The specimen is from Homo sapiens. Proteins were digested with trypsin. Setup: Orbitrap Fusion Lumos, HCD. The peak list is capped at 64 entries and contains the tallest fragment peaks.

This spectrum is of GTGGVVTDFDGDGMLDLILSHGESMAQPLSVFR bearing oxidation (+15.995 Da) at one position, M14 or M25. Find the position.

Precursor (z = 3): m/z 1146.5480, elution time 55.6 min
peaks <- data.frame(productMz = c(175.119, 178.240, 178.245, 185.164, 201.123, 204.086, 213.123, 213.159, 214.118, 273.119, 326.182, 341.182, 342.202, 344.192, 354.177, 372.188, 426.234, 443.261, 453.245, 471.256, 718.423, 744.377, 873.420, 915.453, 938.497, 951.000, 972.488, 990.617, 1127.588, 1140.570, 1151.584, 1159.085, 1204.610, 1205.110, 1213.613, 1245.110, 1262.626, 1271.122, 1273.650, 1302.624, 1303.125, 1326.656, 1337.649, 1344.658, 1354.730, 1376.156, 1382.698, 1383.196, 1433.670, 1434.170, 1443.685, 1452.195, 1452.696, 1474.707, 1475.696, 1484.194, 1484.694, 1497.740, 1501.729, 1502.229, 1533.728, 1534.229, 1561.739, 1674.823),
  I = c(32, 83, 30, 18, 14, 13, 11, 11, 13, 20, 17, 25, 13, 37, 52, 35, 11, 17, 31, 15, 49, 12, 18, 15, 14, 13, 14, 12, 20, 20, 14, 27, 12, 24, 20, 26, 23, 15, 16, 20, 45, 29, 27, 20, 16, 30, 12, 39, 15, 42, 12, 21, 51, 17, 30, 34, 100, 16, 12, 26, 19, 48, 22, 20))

The residue carrying it is M25: GTGGVVTDFDGDGMLDLILSHGESM(+15.99)AQPLSVFR. Agreement with y12 at 1337.649, y14 at 1561.739 and y15 at 1674.823 is found for M25 but not for M14.

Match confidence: 0.99
Labelled peaks:
ion	m/z
y1	175.119
y6	718.423
y10	1151.584
y12	1337.649
y13	1474.707
y14	1561.739
y15	1674.823
y17²⁺	951.000
y21²⁺	1159.085
y23²⁺	1245.110
y24²⁺	1302.624
y25²⁺	1376.156
y26²⁺	1433.670
y27²⁺	1484.194
y28²⁺	1533.728
b4	273.119
b5	372.188
b6	471.256
y11-H2O	1262.626
y12-CH4SO	1273.650
y14-CH4SO	1497.740
y27-CH4SO²⁺	1452.195
y28-CH4SO²⁺	1501.729
b5-H2O	354.177
b6-H2O	453.245
a5	344.192
a6	443.261
int(GGV)	214.118
int(LDL)	342.202
int(QPLS)	426.234
y24²⁺ 13C	1303.125
y26²⁺ 13C	1434.170
y27-CH4SO²⁺ 13C	1452.696
y27²⁺ 13C	1484.694
y28-CH4SO²⁺ 13C	1502.229
y28²⁺ 13C	1534.229